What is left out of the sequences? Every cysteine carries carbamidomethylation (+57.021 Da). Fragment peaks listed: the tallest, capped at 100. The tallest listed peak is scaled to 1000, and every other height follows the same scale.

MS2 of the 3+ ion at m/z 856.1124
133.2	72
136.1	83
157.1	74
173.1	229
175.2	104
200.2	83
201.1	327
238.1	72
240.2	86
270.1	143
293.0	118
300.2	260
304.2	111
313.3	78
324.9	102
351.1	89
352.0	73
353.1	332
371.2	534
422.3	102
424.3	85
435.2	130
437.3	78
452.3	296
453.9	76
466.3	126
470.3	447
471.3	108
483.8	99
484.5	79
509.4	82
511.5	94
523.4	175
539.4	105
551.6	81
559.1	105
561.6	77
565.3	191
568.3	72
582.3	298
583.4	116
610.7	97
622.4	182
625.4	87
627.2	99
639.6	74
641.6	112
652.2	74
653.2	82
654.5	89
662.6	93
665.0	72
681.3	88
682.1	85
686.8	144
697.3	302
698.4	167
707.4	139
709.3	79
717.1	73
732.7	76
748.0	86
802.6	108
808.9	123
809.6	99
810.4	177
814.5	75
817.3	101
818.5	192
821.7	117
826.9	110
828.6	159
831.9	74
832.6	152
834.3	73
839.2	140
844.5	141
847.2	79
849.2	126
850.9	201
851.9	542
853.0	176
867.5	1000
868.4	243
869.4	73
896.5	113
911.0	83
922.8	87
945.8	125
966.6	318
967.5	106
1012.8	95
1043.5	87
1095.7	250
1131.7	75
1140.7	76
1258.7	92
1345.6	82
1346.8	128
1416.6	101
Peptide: SIVAVLGPTIAQASYEVGLDFMER [confident, 99%]
Mods: none | Chemical formula: C115H184N28O36S | Error: +0.2 ppm | Measured neutral mass: 2565.315 Da | Residues the ladder does not order: S1-I2, L6-Q12
Annotation:
175.2  y1+
304.2  y2+
435.2  y3+
582.3  y4+
697.3  y5+
810.4  y6+
867.5  y7+
966.6  y8+
483.8  y8++
1095.7  y9+
1258.7  y10+
1345.6  y11+
1416.6  y12+
201.1  b2+
300.2  b3+
371.2  b4+
470.3  b5+
157.1  y1-H2O+
452.3  b5-H2O+
622.4  b7-H2O+
173.1  a2+
565.3  b6-H2O+ or y4-NH3+
136.1  imm. Y
471.3  b5+ isotope
698.4  y5+ isotope
868.4  y7+ isotope
967.5  y8+ isotope

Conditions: The sample material stems from Methylorubrum extorquens PA1. The sample: strain: PA1; material: bacterial cells. Digestion of the proteins employed trypsin. Tandem mass spectra were obtained on Orbitrap Fusion by means of HCD fragmentation. Fragment masses are of low resolution, good to about 0.5 m/z.